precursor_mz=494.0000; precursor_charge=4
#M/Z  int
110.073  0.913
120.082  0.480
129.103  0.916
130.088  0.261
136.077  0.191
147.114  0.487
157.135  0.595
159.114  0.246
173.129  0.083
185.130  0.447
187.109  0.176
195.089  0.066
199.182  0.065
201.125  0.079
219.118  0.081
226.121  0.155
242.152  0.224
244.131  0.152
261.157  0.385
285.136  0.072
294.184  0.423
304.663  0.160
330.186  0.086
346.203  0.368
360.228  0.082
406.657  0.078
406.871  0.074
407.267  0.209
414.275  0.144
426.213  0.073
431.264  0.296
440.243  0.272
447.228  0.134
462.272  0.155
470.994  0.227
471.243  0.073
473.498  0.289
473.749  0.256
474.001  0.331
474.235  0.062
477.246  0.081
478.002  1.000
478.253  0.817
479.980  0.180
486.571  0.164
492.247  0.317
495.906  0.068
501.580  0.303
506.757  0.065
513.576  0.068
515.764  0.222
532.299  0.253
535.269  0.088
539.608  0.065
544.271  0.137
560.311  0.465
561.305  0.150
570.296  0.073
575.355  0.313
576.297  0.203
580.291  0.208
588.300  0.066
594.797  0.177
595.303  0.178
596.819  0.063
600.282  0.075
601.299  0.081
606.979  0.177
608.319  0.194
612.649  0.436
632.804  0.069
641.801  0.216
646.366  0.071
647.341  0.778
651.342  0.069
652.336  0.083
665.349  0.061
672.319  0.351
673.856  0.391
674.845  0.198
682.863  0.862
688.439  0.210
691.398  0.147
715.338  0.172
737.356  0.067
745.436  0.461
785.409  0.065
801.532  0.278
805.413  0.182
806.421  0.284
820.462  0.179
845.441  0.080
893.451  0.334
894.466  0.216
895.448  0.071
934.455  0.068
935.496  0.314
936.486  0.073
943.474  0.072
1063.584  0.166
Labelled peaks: 147.114 is y1+, 294.184 is y2+, 407.267 is y3+, 691.398 is y5+, 346.203 is y5++, 806.421 is y6+, 893.451 is y7+, 447.228 is y7++, 515.764 is y8++, 544.271 is y9++, 594.797 is y10++, 651.342 is y11++, 737.356 is y13++, 576.297 is y15+++, 672.319 is b6+, 785.409 is b7+, 943.474 is b9+, 641.801 is b12++, 715.338 is b13++, 129.103 is y1-H2O+, 130.088 is y1-NH3+, 506.757 is y8-H2O++, 535.269 is y9-H2O++, 608.319 is b6-CH4SO+, 632.804 is b12-H2O++, 219.118 is a2+, 478.002 is precursor-CH4SO++++, 426.213 is RPGD internal, 110.073 is imm H, 120.082 is imm F, 478.253 is precursor-CH4SO++++ isotope, 595.303 is y10++ isotope
Matches: {"M(ox)VRPGDLTGHSDFHLFK": 0.99}
PTMs: oxidation on M1
Molecular formula: C88H133N25O25S
Precursor mass error: +4.2 ppm
Intensity explained: 40%
Protein match: Eukaryotic translation initiation factor 4E type 2 (EIF4E2, O60573)
Residues the ladder does not order: M1-V2, R3-P4, G5-D6

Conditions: This one is from Homo sapiens. How were the ions fragmented? By HCD.